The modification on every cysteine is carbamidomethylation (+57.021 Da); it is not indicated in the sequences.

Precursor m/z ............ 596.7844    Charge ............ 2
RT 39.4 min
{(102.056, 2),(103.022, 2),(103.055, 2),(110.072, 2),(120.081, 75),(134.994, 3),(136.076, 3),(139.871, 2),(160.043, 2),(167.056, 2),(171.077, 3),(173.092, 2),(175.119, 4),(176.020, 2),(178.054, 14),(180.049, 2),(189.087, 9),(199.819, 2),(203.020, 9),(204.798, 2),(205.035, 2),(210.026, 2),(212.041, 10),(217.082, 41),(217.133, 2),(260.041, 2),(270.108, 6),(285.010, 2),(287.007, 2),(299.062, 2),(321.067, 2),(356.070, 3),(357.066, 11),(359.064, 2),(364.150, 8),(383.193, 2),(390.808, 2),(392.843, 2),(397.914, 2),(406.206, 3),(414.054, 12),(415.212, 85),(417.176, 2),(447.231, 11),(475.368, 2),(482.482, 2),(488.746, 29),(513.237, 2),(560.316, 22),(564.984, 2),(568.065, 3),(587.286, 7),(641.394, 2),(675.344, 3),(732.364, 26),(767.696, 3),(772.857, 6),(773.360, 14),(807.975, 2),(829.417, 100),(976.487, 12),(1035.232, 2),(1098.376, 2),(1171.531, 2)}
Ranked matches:
  TDFPGDLGSQR: very strong
Formula: C50H77N15O19; Share of listed intensity explained: 73%; Bonds covered: 7 of 10; Protein: Zinc finger protein 821 (ZNF821, O75541); Position in protein: 32-42; Organism: Homo sapiens; Order taken from the database: T1-D2, G8-Q10
Peak assignments:
175.119  y1
447.231  y4
560.316  y5
675.344  y6
732.364  y7
829.417  y8
415.212  y8 2+
976.487  y9
488.746  y9 2+
217.082  b2
364.150  b3
406.206  y8-H2O 2+
189.087  a2
270.108  internal-PGD
383.193  internal-PGDL
417.176  internal-DFPG
120.081  imm(F)

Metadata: The biological material was derived from Homo sapiens. Sample details: strain: U2OS; material: cells; method: Q Exactive HF; fraction: F1. The protease here was trypsin. Precursors were fragmented using HCD.